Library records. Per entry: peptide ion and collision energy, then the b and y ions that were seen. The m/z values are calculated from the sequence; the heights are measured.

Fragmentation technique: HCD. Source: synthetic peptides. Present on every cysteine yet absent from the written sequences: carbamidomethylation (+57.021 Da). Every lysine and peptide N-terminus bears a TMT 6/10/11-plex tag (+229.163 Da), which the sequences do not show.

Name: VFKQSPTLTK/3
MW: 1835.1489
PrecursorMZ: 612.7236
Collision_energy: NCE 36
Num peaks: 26
329.239 40 b1
376.276 32 y1
394.758 7 y5^2
417.286 26 b3^2
438.274 1 y6^2
476.307 13 b2
477.323 47 y2
481.315 60 b4^2
524.831 100 b5^2
573.358 4 b6^2
590.407 28 y3
623.882 34 b7^2
680.424 24 b8^2
680.932 31 y8^2
691.455 20 y4
730.948 14 b9^2
754.466 59 y9^2
788.508 91 y5
833.565 6 b3
875.540 36 y6
961.624 9 b4
1003.599 14 y7
1048.656 9 b5
1359.840 2 b8
1460.888 1 b9
1507.925 1 y9

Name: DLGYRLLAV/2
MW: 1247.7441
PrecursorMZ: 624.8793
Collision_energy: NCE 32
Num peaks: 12
118.086 16 y1
189.123 14 y2
345.197 53 b1
417.737 48 b5^2
458.281 12 b2
474.279 16 b6^2
515.303 20 b3
530.821 38 b7^2
566.340 100 b8^2
678.366 14 b4
791.477 16 y7
904.561 39 y8

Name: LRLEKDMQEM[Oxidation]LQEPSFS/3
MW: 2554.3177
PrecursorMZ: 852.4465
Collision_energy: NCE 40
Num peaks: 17
106.050 1 y1
250.181 4 b2^2
253.118 32 y2
340.150 6 y3
343.254 17 b1
371.245 2 b4^2
437.203 22 y4
499.355 6 b2
549.874 8 b5^2
607.387 97 b6^2
672.907 11 b7^2
736.937 34 b8^2
741.482 8 b4
801.458 100 b9^2
874.976 20 b10^2
931.518 3 b11^2
1213.767 5 b6

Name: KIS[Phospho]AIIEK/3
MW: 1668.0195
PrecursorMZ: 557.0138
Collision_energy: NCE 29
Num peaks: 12
294.218 27 b1^2
350.760 33 b2^2
376.276 46 y1
434.259 17 b3^2
469.777 9 b4^2
505.318 65 y2
526.320 100 b5^2
582.862 32 b6^2
618.402 92 y3
647.383 16 b7^2
731.486 24 y4
802.524 40 y5

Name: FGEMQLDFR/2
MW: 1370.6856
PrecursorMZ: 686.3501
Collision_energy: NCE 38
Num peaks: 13
175.119 12 y1
322.187 100 y2
377.239 7 b1
434.260 3 b2
437.214 1 y3
563.303 15 b3
678.357 1 y5
694.343 9 b4
809.397 3 y6
822.402 12 b5
935.486 3 b6
995.461 5 y8
1050.513 25 b7

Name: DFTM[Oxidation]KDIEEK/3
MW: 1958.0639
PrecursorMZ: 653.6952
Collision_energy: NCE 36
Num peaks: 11
345.197 67 b1
376.276 50 y1
492.266 17 b2
505.318 33 y2
593.313 17 b3
606.820 50 b6^2
610.369 17 y6^2
634.361 33 y3
747.445 100 y4
862.472 33 y5
1583.803 17 b9

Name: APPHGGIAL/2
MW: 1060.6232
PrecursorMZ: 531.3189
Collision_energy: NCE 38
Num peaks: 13
132.102 1 y1
203.139 4 y2
301.207 16 b1
316.690 24 b4^2
345.200 37 b5^2
373.711 100 b6^2
398.260 13 b2
430.253 14 b7^2
465.772 6 b8^2
495.313 4 b3
632.372 5 b4
746.415 2 b6
761.430 2 y8

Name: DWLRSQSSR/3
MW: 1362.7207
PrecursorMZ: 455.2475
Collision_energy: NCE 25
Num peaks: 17
175.119 17 y1
262.151 3 y2
282.640 3 y5^2
345.197 41 b1
349.183 8 y3
360.691 3 y6^2
400.734 19 b4^2
417.233 3 y7^2
444.250 5 b5^2
477.242 7 y4
508.280 7 b6^2
510.273 100 y8^2
531.276 18 b2
551.796 10 b7^2
564.274 25 y5
595.312 27 b8^2
644.361 8 b3

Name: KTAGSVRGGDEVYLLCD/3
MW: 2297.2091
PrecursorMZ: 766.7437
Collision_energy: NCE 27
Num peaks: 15
134.045 2 y1
294.075 100 y2
294.218 1 b1^2
380.260 1 b3^2
407.159 24 y3
520.244 3 y4
579.872 2 b7^2
587.428 1 b1
683.307 2 y5
694.407 20 b10^2
758.928 19 b11^2
808.462 35 b12^2
889.994 79 b13^2
946.536 97 b14^2
1003.078 69 b15^2

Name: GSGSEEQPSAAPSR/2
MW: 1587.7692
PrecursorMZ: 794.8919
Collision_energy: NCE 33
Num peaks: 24
175.119 28 y1
287.192 22 b1
343.185 7 y7^2
359.204 46 y3
374.224 20 b2
430.241 23 y4
431.245 14 b3
501.278 7 y5
518.277 14 b4
588.310 6 y6
647.320 40 b5
685.363 65 y7
776.362 73 b6
813.421 65 y8
904.421 100 b7
942.464 33 y9
1071.506 7 y10
1088.506 9 b9
1158.539 7 y11
1159.543 25 b10
1215.560 11 y12
1230.580 47 b11
1302.592 10 y13
1414.665 9 b13

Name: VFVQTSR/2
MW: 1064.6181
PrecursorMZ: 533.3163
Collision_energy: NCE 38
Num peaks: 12
175.119 100 y1
246.132 2 y4^2
262.151 15 y2
329.239 76 b1
363.199 12 y3
476.307 83 b2
491.257 14 y4
575.375 88 b3
590.326 21 y5
703.434 57 b4
737.394 81 y6
804.482 21 b5

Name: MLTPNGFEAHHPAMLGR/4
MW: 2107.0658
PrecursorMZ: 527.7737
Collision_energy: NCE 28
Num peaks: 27
232.140 3 y2
322.681 22 y6^2
345.224 3 y3
361.211 9 b1
373.522 2 y10^3
391.211 11 y7^2
422.545 4 y11^3
441.552 6 y12^3
459.740 12 y8^2
474.295 47 b2
476.265 9 y4
495.259 14 y9^2
511.918 45 y14^3
547.302 4 y5
559.780 32 y10^2
575.342 100 b3
633.314 14 y11^2
644.355 47 y6
661.825 50 y12^2
718.846 27 y13^2
732.866 4 b11^2
767.373 28 y14^2
781.414 15 y7
786.438 5 b5
843.460 12 b6
918.473 4 y8
989.510 2 y9

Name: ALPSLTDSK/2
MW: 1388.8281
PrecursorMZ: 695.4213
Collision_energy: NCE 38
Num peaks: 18
301.207 100 b1
376.276 11 y1
414.291 77 b2
463.308 57 y2
488.779 4 y7^2
511.344 1 b3
545.321 2 y8^2
578.335 9 y3
598.376 6 b4
679.382 12 y4
711.460 4 b5
792.466 5 y5
812.508 2 b6
879.498 6 y6
927.535 10 b7
976.551 46 y7
1014.567 1 b8
1089.635 7 y8

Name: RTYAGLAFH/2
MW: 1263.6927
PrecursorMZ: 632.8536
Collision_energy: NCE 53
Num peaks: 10
156.077 100 y1
303.145 2 y2
361.213 2 b4^2
386.271 4 b1
389.724 4 b5^2
487.319 2 b2
650.382 2 b3
721.419 4 b4
778.441 8 b5
891.525 2 b6